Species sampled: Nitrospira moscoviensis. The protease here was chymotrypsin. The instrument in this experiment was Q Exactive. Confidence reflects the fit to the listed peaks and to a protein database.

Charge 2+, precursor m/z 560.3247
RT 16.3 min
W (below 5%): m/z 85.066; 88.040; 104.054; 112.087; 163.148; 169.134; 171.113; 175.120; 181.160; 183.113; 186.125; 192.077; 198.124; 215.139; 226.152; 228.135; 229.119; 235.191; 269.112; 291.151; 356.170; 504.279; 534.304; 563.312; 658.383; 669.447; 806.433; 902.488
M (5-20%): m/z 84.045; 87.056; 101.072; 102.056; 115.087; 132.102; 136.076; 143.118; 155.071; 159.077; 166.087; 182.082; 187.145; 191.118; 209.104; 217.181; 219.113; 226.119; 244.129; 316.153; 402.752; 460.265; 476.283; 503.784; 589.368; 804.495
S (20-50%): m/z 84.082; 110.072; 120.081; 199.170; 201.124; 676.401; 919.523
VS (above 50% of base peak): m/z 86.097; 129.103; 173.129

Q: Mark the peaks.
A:
m/z 132.102: y1
m/z 476.283: y4
m/z 589.368: y5
m/z 676.401: y6
m/z 804.495: y7
m/z 402.752: y7^2+
m/z 919.523: y8
m/z 460.265: y8^2+
m/z 201.124: b2
m/z 316.153: b3
m/z 658.383: y6-18
m/z 902.488: y8-17
m/z 183.113: b2-18
m/z 173.129: a2
m/z 229.119: internal-LD
m/z 244.129: internal-DK
m/z 84.082: K-17 immonium
m/z 86.097: L/I immonium
m/z 88.040: D immonium
m/z 112.087: R-17 immonium

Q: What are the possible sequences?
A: SLDKSLRTSL [0.99]

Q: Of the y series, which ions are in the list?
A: y1, y4, y5, y6, y7 and y8.

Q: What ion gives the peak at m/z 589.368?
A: The peak at m/z 589.368 is y5: the last 5 residues (LRTSL), charge 1+.

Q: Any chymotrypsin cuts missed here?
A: No cut occurred after L2 and L6, so the count is 2.

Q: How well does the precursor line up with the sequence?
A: Theory gives m/z 560.3220; the error is then +4.7 ppm.